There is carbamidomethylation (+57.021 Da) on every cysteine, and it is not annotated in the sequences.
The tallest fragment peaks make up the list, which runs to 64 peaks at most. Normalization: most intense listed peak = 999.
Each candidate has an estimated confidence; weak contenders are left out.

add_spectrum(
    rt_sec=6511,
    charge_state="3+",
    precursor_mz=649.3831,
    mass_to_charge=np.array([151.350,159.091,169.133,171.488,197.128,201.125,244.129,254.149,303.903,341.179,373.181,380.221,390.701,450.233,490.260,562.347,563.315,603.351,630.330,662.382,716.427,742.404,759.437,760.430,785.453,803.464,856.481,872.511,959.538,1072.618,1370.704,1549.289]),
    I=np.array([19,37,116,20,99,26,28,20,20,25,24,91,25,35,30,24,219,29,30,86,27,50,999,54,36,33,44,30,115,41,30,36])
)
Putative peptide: AATFVILSALSIPVISTSR
Probability correct: 0.99
Mods: none | Calculated mass: 1945.1248 Da | Precursor mass error: +1.4 ppm | Backbone bonds with an ion: 12 of 18 | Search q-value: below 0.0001 | Source protein: Eukaryotic translation initiation factor 3 subunit A (TIF32, A0A8S8ZVP5) | Neutral mass: 1945.127 Da
Peak annotations: y7 = 759.437, y5 = 563.315, internal PV-CO = 169.133, y9 = 959.538, internal PV = 197.128, y7++ = 380.221, y6 = 662.382, y7-NH3 = 742.404, b9-H2O = 856.481, y10 = 1072.618, b8-H2O = 785.453, y4 = 450.233, b8 = 803.464, y8 = 872.511, b5 = 490.260, b6 = 603.351, b3 = 244.129, b7 = 716.427, internal LS = 201.125, b4-H2O = 373.181

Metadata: The sample was prepared from Sordaria macrospora. Sample conditions: strain: R19027 (wild type); genotype: wild type; genome: PRJNA391581; material: mycelium; time: 7 days; medium: BMM liquid medium; method: trypsin digestion, pH 8. Proteins were cut into peptides with trypsin.